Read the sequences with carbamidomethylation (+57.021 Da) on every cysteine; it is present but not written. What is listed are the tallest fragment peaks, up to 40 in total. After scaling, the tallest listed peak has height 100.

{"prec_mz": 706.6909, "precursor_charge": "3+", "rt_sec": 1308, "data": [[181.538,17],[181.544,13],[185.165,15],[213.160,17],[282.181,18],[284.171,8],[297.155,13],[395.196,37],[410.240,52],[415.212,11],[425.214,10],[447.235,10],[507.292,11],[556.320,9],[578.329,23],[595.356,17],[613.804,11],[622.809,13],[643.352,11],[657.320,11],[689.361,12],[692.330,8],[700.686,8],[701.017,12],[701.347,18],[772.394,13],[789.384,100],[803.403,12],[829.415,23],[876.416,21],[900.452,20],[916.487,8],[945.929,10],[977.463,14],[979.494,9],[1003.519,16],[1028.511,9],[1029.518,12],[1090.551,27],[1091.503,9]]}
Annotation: 284.171 y2, 447.235 y3, 803.403 y6, 916.487 y7, 1003.519 y8, 1090.551 y9, 556.320 b6, 643.352 b7, 772.394 b8, 829.415 b9, 415.212 b9++, 900.452 b10, 1028.511 b11, 700.686 prec-H2O+++, 701.017 prec-NH3+++, 701.347 prec-NH3+++ iso1, 1029.518 b11 iso1
Candidates:
1) RAIGSASEGAQSSLQEVYHK (very strong)
Precursor mass error: +0.3 ppm
Explained intensity: 33%
Cleavages seen: 11 of 19
Measured neutral mass: 2117.051 Da
Order not fixed by the main ion series: R1-A6, Q15-V17, H19-K20

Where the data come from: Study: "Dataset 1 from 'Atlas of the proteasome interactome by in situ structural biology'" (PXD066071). Material from Homo sapiens was analysed. Experimental condition: treatment: in situ SDA crosslinking with UV; fraction: SEC fraction 9. Digestion protease: trypsin. MS/MS acquired on Orbitrap Eclipse.